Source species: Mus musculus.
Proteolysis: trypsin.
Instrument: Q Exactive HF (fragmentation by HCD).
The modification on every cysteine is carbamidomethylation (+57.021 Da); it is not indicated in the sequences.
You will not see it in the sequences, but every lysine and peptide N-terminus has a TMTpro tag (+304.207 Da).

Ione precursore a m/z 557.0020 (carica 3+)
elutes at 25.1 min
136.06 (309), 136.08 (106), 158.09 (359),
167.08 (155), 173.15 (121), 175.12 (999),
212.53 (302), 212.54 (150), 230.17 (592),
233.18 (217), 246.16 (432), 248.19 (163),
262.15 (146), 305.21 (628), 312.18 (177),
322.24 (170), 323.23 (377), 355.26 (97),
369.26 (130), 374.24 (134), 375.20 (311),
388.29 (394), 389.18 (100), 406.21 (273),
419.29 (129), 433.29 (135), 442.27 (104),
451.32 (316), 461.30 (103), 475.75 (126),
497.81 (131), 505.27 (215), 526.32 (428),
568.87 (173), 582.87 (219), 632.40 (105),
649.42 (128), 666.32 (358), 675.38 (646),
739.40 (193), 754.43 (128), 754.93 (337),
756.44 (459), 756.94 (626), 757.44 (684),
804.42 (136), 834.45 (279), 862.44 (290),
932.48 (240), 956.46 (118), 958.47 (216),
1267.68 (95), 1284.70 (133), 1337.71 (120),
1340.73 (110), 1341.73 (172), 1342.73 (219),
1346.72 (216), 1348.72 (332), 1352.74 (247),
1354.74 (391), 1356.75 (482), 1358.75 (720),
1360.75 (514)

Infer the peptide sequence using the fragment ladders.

The neutral mass is 1667.984 Da for the 3+ precursor at m/z 557.0020.

y series, read from the C-terminus, starting from water plus a proton (19.018):
y1 175.12: +156.10 = R
y2 262.15: +87.03 = S
y4 406.21: +144.06 = tentatively G + S, order unknown
y5 505.27: +99.06 = V
y7 675.38: +170.11 = tentatively A + V, or G + L/I, order unknown
y8 804.42: +129.04 = E
y9 932.48: +128.06 = Q
Delta mass, final y ion to intact peptide (MH+): 736.51 = K(+304.21) with the terminal +304.21

Putting the steps together: KQE[gap 170.11]V[gap 144.06]SR. This is not a full sequence.

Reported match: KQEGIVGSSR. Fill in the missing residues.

170.11 = GI (calculated 170.106)
144.06 = GS (calculated 144.053)
Total: 1667.982 Da calculated, 1667.984 Da from the precursor.

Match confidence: very strong
Marked peaks: 175.12 = y_1 | 675.38 = y_7 | 305.21 = whole tag | 526.32 = b_4(2+) | 158.09 = y_1-NH3 | 406.21 = y_4 | 932.48 = y_9 | 582.87 = b_5(2+) | 505.27 = y_5 | 262.15 = y_2 | 804.42 = y_8 | 433.29 = b_2(2+) | 497.81 = b_3(2+) | 369.26 = b_1(2+) | 632.40 = b_6(2+) | 389.18 = y_4-NH3